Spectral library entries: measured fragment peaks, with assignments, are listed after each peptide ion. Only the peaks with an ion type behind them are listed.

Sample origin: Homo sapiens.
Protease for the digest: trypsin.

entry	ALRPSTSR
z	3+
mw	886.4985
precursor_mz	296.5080
peak_mz	relative abundance	assignment
245.126	30	y2-NH3
254.161	47	internal RP
262.150	95	y2
270.195	24	internal LR
304.675	24	b6-H2O++
343.197	28	y6-H2O++
343.683	76	y6-NH3++
352.197	124	y6++
363.201	170	y3
408.737	187	y7++
432.214	62	y4-H2O
433.211	42	y4-NH3
450.231	352	y4
525.319	56	b5
529.276	232	y5-H2O
530.262	240	y5-NH3
547.283	999	y5
686.354	48	y6-NH3
//
How sure: near certain

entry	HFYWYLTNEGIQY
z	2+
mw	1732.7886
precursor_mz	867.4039
peak_mz	relative abundance	assignment
285.130	309	b2
292.131	506	y2-H2O
293.114	513	y2-NH3
310.141	542	y2
428.212	481	internal EGIQ
463.214	145	y4-NH3
564.282	152	internal WYLT
591.277	505	y5-H2O
606.285	183	a4
627.778	228	b9++
634.278	262	b4
656.289	157	b10++
706.307	139	y6-NH3
797.343	737	b5
824.391	171	y7
858.895	147	precursor-NH3++
910.423	999	b6
1011.478	520	b7
1125.503	283	b8
1254.568	114	b9
1294.558	270	b10-NH3
1311.579	742	b10
1406.661	123	b11-H2O
1407.632	246	b11-NH3
1424.666	763	b11
//
How sure: near certain

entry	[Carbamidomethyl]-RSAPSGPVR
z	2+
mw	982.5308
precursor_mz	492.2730
peak_mz	relative abundance	assignment
273.172	81	a2
355.684	87	b7++
372.198	171	b3
411.234	57	y4-NH3
428.264	108	y4
469.257	92	b4
483.267	177	precursor-H2O++
483.763	349	precursor-NH3++
538.273	115	b5-H2O
556.281	239	b5
595.311	63	y6-NH3
596.274	78	b6-NH3
612.350	352	y6
613.301	999	b6
683.384	434	y7
752.401	94	y8-H2O
770.418	327	y8
809.442	81	b8
//
How sure: very likely